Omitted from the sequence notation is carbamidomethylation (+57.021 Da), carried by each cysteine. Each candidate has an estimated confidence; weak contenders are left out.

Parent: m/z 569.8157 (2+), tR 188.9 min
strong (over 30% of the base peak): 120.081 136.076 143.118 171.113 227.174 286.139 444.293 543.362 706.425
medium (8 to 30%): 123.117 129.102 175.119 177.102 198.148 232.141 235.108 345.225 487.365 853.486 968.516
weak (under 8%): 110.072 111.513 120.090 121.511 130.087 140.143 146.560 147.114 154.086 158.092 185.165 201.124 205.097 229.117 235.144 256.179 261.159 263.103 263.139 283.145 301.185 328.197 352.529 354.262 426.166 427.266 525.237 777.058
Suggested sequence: GLDFYVVLGR 99%
Modified residues: none
Chemical formula: C54H83N13O14
Calculated monoisotopic mass: 1137.6182 Da
Mass error: -1.2 ppm
Matched intensity: 76%
Backbone bonds with an ion: 8 of 9
From protein: Large ribosomal subunit protein uL5 (RPL11, P62913)
Observed mass: 1137.617 Da
Order not fixed by the main ion series: G1-L2
Assigned peaks: {"120.081": "imm(F)", "143.118": "a2", "706.425": "y6", "543.362": "y5", "444.293": "y4", "171.113": "b2", "286.139": "b3", "136.076": "imm(Y)", "853.486": "y7", "175.119": "y1", "968.516": "y8", "235.108": "DF-CO internal", "345.225": "y3", "232.141": "y2", "426.166": "DFY internal", "328.197": "y3-NH3", "263.139": "YV internal", "158.092": "y1-NH3", "235.144": "YV-CO internal", "263.103": "DF internal", "201.124": "LD-CO internal", "525.237": "DFYV internal", "229.117": "LD internal", "427.266": "y4-NH3"}

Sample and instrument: Source species: Homo sapiens. The sample: material: fibroblast cells; treatment: interleukin 1-beta; extract: nuclear protein fraction; method: data-dependent LC-MS/MS, Q Exactive, label-free. Fragmentation: HCD.